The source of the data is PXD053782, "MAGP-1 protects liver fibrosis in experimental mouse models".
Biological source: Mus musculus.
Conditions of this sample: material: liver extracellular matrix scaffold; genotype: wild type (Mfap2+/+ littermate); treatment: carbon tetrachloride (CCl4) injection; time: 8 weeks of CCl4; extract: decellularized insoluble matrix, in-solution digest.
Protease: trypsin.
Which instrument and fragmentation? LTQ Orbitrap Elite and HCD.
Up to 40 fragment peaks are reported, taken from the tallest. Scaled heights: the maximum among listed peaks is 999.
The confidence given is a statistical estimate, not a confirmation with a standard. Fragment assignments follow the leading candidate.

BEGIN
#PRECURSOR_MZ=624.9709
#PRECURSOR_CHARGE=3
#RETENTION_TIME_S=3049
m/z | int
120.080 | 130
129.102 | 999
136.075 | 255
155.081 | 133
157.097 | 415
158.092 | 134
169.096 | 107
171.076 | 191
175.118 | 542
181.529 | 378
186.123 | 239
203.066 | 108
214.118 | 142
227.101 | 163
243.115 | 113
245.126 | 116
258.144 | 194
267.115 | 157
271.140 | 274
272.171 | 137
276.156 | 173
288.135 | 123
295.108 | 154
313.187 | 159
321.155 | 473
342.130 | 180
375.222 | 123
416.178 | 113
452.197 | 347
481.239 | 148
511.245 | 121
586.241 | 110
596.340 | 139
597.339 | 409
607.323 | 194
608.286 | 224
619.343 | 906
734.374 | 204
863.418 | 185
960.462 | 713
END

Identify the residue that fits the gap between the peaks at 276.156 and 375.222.
The gap comes to 99.066. The residue that fits is valine (V), residue mass 99.068.

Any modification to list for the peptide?
No, there is none to report.

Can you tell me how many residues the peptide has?
It has 17 residues.

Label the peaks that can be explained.
276.156 = y2, 375.222 = y3, 619.343 = y5, 734.374 = y6, 863.418 = y7, 960.462 = y8, 157.097 = b2, 271.140 = b3, 258.144 = y2-H2O, 129.102 = a2, 186.123 = internal VN-CO, 203.066 = internal DS, 214.118 = internal VN, 227.101 = internal PE, 245.126 = internal PF, 313.187 = internal VNV, 342.130 = internal PED, 416.178 = internal NVDS, 120.080 = imm F

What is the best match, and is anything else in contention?
#1 GVNVDSLNNPEDPFVEK 99%